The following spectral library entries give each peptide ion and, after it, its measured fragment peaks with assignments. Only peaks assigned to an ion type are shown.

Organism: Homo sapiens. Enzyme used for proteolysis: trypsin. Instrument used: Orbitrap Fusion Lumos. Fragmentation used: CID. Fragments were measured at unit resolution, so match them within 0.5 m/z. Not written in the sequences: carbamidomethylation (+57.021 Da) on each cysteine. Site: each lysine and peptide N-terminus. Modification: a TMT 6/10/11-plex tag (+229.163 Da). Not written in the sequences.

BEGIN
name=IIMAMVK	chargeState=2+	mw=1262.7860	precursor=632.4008
M/Z,I,label
315.3,29,a1
343.4,47,b1
376.3,46,y1
377.3,6,y1 iso1
456.4,43,b2
475.4,30,y2
587.4,46,b3
606.5,43,y3
607.5,12,y3 iso1
623.6,28,precursor-H2O^2
658.5,31,b4
677.5,42,y4
789.6,25,b5
791.5,6,y5-NH3
808.5,70,y5
888.6,28,b6
921.6,100,y6
END
P(correct): 99%

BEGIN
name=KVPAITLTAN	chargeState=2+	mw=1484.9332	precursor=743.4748
M/Z,I,label
305.2,2,y3
484.4,12,b5^2
519.3,2,y5
535.0,30,b6^2
582.5,14,b7-H2O^2
587.5,5,b1
588.4,2,b1 iso1
591.5,54,b7^2
633.0,45,b8-H2O^2
642.0,100,b8^2
658.4,2,a2
668.5,100,b2-H2O
677.5,48,b9^2
686.6,16,b2
735.0,86,precursor-H2O^2
800.5,8,y8
854.7,3,b4
967.8,14,b5
1068.8,9,b6
1181.8,11,b7
END
P(correct): 99%